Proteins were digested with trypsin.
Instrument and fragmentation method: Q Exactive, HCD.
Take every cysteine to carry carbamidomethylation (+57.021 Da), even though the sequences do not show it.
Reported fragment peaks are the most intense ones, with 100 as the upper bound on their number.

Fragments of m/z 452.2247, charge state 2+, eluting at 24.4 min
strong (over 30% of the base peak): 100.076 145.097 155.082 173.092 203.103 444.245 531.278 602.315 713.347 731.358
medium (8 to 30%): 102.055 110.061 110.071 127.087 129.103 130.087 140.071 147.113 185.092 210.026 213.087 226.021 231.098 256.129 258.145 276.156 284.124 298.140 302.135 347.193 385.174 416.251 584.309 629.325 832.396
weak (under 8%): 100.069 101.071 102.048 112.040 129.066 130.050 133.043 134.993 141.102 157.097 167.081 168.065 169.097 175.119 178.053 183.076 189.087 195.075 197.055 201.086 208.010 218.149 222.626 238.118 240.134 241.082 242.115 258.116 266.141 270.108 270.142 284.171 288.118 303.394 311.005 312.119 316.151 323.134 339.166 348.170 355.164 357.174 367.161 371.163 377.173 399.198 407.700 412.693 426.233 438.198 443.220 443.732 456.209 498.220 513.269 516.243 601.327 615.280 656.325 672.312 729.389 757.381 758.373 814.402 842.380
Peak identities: y1 +K = 147.113; y2 +E = 276.156; y3 +A = 347.193; y4 +P = 444.245; y4 2+ = 222.626; y5 +S = 531.278; y5 2+ = 266.141; y6 +A = 602.315; y7 +E = 731.358; b2 +AT = 173.092; b3 +E = 302.135; y1-H2O = 129.103; y1-NH3 = 130.087; y2-H2O = 258.145; y4-H2O = 426.233; y5-H2O = 513.269; y6-H2O = 584.309; y7-H2O = 713.347; y7-H2O 2+ = 357.174; y8-H2O = 814.402; y8-H2O 2+ = 407.700; b2-H2O = 155.082; b3-H2O = 284.124; b4-H2O = 355.164; a2 = 145.097; parent-H2O 2+ = 443.220; internal-PA-CO = 141.102; internal-SP-CO = 157.097; internal-SP-H2O = 167.081; internal-PA = 169.097; internal-EA-H2O = 183.076; internal-SP = 185.092; internal-EA = 201.086; internal-TE-CO = 203.103; internal-TE-H2O = 213.087; internal-TE = 231.098; internal-ASP-H2O = 238.118; internal-ASP = 256.129; internal-EAS-H2O = 270.108; internal-EAS = 288.118; internal-PAE = 298.140; internal-EASP = 385.174; immonium E = 102.055
Likeliest peptide: ATEASPAEK
Estimated probability: 99%
Mods: none
Elemental formula: C37H62N10O16
Calculated monoisotopic mass: 902.4345 Da
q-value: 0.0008
Specificity: one end was not made by the enzyme
Residues whose order the peaks leave open: A1-T2